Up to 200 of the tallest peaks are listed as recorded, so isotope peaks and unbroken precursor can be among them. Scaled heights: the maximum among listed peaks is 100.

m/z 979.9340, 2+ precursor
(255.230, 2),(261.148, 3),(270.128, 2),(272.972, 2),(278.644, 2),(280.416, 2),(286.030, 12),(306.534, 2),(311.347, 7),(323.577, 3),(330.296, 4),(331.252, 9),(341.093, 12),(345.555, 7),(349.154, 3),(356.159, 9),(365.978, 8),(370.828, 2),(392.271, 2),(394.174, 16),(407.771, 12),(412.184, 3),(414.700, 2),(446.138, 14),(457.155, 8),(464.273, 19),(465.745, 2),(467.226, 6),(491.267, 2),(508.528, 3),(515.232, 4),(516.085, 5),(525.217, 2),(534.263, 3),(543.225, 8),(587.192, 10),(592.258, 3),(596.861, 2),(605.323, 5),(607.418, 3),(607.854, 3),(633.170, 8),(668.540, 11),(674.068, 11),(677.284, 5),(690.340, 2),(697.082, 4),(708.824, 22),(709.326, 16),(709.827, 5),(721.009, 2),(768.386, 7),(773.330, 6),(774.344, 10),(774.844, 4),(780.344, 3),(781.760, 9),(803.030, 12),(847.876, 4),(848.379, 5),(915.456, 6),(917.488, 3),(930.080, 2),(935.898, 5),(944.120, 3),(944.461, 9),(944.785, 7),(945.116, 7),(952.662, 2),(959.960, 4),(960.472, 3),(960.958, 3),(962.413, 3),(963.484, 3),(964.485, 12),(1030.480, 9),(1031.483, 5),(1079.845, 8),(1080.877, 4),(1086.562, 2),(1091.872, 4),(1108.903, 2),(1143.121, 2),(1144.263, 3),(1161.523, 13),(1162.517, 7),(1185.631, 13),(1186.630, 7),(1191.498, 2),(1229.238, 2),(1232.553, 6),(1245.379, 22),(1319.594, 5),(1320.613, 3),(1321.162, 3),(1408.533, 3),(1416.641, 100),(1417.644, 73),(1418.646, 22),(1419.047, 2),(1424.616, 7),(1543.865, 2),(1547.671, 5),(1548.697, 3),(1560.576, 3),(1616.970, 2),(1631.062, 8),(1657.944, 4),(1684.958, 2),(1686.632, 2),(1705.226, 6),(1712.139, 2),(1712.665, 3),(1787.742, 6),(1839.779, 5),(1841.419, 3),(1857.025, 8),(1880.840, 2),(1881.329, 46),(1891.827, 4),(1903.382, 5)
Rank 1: YTFMPSAMDFYQ[+0.9840]TSLR
Match probability: 95%
Formula: C89H127N19O27S2
Theoretical neutral mass: 1957.8590 Da
Precursor error: -2.8 ppm
Share of listed intensity explained: 40%
Bond coverage: 10 of 15
Order not shown by the fragments: Y1-T2, Q12-R16
Labelled peaks: 394.174 b3-H2O+, 412.184 b3+, 515.232 a4+, 525.217 b4-H2O+, 543.225 b4+, 605.323 y5+, 708.824 y12++, 709.326 y12++ M+1, 709.827 y12++ M+2, 768.386 y6+, 774.344 y13++, 774.844 y13++ M+1, 847.876 y14++, 848.379 y14++ M+1, 915.456 y7+, 1030.480 y8+, 1031.483 y8+ M+1, 1161.523 y9+, 1162.517 y9+ M+1, 1232.553 y10+, 1319.594 y11+, 1416.641 y12+, 1417.644 y12+ M+1, 1418.646 y12+ M+2, 1547.671 y13+

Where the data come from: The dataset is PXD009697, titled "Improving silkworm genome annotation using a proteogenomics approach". Taxonomy: Bombyx mori. Proteolysis: trypsin. Instrument used: LTQ Orbitrap.